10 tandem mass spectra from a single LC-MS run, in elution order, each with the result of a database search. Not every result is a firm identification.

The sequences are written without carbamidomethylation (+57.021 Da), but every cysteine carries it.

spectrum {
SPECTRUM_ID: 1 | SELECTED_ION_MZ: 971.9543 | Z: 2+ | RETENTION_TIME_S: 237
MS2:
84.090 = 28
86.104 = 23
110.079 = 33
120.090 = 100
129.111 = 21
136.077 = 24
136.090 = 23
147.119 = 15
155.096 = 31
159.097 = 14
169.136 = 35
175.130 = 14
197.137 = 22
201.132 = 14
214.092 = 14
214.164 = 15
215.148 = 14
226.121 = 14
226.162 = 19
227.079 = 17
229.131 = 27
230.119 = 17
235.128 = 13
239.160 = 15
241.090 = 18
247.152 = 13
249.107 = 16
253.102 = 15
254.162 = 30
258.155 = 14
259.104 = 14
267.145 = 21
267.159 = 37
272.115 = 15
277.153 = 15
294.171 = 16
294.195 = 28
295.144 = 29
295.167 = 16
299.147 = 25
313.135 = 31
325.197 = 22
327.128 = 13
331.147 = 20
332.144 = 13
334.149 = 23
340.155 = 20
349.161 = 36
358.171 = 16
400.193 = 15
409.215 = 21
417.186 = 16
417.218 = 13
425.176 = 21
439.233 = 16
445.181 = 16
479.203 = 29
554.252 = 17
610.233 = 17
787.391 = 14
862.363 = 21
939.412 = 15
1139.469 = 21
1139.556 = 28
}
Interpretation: FFVGPVVEEGFYYDFK [60%]
Peak assignments:
y3: 409.215
y7: 939.412
b2: 295.144
y2-17: 277.153
y4-18: 554.252
a2: 267.145
imm Y: 136.077

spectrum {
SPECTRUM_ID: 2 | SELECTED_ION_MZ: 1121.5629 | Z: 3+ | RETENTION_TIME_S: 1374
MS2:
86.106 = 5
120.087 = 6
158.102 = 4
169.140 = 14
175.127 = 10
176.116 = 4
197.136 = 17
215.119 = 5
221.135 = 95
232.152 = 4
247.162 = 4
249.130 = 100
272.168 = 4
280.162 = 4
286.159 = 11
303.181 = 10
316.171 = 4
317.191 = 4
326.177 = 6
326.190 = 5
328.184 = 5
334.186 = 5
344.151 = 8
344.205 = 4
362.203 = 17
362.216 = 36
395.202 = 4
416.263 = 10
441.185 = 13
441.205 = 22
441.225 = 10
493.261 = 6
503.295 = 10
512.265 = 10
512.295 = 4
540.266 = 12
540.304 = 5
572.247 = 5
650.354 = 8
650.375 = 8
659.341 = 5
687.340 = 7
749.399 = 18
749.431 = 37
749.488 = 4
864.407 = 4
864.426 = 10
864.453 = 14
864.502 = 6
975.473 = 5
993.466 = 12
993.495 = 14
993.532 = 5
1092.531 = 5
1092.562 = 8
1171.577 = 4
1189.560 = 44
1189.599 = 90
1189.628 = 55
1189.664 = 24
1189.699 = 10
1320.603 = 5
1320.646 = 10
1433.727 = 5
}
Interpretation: DLTDKTTYTLLSGDNIKYNNQALADNVFSK [60%]
Peak assignments:
y10: 1092.562
y12: 1320.646
y11-17: 1189.599

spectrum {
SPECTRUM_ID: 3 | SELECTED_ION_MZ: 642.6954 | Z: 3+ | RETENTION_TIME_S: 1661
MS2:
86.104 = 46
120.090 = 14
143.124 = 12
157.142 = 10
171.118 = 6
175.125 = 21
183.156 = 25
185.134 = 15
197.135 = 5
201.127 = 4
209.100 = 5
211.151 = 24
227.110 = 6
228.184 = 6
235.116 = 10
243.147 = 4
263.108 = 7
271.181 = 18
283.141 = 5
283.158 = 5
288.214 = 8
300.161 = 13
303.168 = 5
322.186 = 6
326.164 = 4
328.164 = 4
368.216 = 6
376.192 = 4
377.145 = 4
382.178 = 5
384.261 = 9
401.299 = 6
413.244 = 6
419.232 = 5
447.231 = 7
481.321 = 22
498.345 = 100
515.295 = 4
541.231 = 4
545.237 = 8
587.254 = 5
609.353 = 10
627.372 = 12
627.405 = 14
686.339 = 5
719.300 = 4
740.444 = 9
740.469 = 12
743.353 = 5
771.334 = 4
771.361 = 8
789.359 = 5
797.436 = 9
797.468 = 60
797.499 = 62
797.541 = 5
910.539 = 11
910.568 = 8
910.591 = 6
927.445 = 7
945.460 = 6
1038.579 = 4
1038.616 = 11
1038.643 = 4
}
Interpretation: AHYKKECVLDPLILAR [60%]
Peak assignments:
y7: 797.499
y8: 910.568
b2: 209.100

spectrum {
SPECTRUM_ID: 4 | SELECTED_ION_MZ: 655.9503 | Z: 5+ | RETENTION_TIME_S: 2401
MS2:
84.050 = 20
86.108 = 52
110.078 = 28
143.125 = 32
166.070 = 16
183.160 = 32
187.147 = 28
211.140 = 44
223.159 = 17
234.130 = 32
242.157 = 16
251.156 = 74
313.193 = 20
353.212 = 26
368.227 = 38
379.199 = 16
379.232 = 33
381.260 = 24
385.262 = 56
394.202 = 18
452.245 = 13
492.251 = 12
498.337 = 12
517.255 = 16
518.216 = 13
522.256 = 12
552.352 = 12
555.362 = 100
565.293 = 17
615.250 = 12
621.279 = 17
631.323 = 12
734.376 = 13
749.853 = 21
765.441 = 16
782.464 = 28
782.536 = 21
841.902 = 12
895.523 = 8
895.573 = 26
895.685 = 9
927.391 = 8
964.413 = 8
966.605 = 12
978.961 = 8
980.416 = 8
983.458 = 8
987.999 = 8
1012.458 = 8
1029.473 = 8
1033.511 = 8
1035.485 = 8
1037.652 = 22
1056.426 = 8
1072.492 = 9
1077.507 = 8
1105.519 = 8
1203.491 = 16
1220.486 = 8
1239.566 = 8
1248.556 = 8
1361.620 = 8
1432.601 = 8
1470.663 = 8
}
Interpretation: LHQQLDDMRETMIASEGIGLAAIQVGLPLR [90%]
Modified residues: none
Mass error: -0.5 ppm
Species: Helicobacter pylori
Peak assignments:
y3: 385.262
y4: 498.337
y5: 555.362
y8: 895.573
y9: 966.605
y10: 1037.652
b12^2+: 749.853
b14^2+: 841.902
y3-17: 368.227
b8-17: 964.413
b10-18: 1248.556
a2: 223.159

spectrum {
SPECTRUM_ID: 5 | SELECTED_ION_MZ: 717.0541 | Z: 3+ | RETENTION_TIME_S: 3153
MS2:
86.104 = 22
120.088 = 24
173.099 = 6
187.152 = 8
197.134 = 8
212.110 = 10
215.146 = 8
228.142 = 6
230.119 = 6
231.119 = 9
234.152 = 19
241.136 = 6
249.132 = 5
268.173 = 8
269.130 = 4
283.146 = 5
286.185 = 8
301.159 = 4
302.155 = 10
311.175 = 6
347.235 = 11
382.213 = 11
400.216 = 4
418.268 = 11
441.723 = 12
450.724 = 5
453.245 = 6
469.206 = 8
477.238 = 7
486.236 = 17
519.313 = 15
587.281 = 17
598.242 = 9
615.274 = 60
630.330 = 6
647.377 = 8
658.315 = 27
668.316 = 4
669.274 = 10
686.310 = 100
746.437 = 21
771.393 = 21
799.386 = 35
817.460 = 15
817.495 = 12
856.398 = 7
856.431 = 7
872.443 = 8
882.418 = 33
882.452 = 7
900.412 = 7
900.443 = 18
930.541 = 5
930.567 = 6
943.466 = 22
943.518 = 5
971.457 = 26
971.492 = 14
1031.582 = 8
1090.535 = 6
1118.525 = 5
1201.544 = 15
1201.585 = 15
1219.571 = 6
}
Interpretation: REAEEAVNAFTLAVETALSK [90%]
Modified residues: none
Mass error: +15.9 ppm
Species: Helicobacter pylori
Peak assignments:
y3: 347.235
y4: 418.268
y5: 519.313
b4: 486.236
b5: 615.274
b6: 686.310
b4-17: 469.206
b5-17: 598.242
b6-17: 669.274
b11-17: 1201.544
a5: 587.281
a6: 658.315

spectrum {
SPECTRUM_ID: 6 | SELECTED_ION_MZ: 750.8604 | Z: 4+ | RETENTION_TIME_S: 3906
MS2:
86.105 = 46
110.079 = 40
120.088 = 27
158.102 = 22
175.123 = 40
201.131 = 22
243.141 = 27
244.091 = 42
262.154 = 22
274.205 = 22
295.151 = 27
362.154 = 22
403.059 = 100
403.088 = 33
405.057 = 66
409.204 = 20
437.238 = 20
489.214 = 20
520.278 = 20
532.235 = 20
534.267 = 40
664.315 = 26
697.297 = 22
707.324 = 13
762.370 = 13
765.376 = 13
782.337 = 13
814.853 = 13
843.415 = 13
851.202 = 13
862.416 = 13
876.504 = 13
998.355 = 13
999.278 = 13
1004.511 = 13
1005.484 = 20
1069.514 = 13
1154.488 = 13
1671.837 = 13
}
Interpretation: GGEINFSGTKFPEIIEEKPSMFGQDSR [60%]
Peak assignments:
y2: 262.154
y13^2+: 762.370
y17^2+: 1005.484
y18^2+: 1069.514
b3: 244.091
y12-17^2+: 697.297

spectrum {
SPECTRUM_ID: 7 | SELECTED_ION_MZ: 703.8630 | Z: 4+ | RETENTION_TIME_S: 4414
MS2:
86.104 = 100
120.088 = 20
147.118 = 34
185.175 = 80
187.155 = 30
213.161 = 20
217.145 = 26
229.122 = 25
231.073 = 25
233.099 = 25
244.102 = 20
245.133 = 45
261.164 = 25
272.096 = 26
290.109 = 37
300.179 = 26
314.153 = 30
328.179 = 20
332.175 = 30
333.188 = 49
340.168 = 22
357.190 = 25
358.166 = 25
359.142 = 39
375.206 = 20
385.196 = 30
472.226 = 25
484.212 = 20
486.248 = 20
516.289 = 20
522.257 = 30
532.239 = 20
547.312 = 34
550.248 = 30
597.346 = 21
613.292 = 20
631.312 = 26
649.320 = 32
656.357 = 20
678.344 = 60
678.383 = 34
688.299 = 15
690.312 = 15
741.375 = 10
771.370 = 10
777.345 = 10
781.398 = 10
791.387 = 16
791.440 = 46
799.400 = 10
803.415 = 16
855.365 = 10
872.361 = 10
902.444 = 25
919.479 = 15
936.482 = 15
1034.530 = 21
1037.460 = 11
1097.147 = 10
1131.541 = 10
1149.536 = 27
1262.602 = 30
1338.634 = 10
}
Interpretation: LVSSDFISSPFSAIVIDDQIMTIGEK [55%]; LVSSDFISSPFSAVIIDDQIMTIGEK [30%]
More than one sequence is compatible with the scan.
Peak assignments, taking the likeliest candidate:
y5: 547.312
y6: 678.344
y7: 791.440
y8: 919.479
y9: 1034.530
y10: 1149.536
b2: 213.161
b6: 649.320
b9: 936.482
b13: 1338.634
y10-18: 1131.541
b6-18: 631.312

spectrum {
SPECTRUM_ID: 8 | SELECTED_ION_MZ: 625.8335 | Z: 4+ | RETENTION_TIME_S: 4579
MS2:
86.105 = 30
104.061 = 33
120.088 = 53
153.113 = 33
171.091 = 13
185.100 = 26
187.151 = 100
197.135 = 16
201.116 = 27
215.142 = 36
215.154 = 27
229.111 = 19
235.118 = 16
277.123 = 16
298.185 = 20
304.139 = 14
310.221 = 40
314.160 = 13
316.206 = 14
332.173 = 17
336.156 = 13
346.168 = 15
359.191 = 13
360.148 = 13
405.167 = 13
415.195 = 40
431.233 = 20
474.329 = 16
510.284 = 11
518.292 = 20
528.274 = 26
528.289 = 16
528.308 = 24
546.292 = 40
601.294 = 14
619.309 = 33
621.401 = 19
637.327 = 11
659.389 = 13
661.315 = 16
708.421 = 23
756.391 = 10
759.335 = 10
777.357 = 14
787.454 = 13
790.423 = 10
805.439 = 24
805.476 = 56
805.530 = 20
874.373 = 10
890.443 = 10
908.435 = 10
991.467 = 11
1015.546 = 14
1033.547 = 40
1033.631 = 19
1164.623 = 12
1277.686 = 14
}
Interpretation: TLTSSFESGVITLMPMPSFTLIK [90%]
Modified residues: none
Mass error: +1.8 ppm
Species: Helicobacter pylori
Peak assignments:
y4: 474.329
y5: 621.401
y6: 708.421
y7: 805.476
y10: 1164.623
y11: 1277.686
b2: 215.142
b6: 637.327
y9-18: 1015.546
y14-17^2+: 787.454
b6-18: 619.309
b10-18: 991.467
int. SFT: 336.156
int. PSFTL: 546.292

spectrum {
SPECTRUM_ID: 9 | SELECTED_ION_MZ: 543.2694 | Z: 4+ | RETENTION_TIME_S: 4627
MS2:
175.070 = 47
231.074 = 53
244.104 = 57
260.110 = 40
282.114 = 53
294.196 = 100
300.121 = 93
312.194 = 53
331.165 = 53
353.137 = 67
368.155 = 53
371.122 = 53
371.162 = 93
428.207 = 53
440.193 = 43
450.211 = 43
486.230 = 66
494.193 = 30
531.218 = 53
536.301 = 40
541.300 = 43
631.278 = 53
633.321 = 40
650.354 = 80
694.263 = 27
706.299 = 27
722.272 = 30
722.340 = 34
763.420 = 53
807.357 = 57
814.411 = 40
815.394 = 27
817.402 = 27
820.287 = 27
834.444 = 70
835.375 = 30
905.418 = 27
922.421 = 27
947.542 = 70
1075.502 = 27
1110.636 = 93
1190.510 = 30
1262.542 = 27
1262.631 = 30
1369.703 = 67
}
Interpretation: IDDGTPSDCVYLAINELFK [90%]
Modified residues: only the fixed ones
Mass error: +8.5 ppm
Species: Helicobacter pylori
Peak assignments:
y4: 536.301
y5: 650.354
y6: 763.420
y8: 947.542
y9: 1110.636
y11: 1369.703
y17^4+: 486.230
y5-17: 633.321
y16-17^2+: 905.418
int. AINE: 428.207
int. PSDCVY: 722.272

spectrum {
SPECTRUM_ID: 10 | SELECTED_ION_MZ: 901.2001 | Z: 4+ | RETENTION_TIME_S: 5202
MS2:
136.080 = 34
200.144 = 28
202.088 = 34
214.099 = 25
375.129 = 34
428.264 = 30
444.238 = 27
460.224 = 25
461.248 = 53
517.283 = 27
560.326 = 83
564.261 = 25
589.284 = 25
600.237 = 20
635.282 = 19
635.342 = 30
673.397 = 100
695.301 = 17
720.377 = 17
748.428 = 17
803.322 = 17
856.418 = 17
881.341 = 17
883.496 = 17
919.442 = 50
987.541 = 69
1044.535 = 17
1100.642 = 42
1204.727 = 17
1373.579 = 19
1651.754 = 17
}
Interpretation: NMPQNSHAIGNIIGGFM[Oxidation]QANYNILSNLIVGAGTR [35%]; NM[Oxidation]PQNSHAIGNIIGGFMQANYNILSNLIVGAGTR [25%]
The peaks do not settle the modification site.
Peak assignments, taking the likeliest candidate:
y5: 461.248
y6: 560.326
y7: 673.397
y10: 987.541
y11: 1100.642
y30^3+: 1044.535
y9-17: 883.496

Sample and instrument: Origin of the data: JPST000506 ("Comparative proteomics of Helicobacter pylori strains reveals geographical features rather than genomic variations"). Experimental condition: organism: Helicobacter pylori. The digest was prepared with trypsin.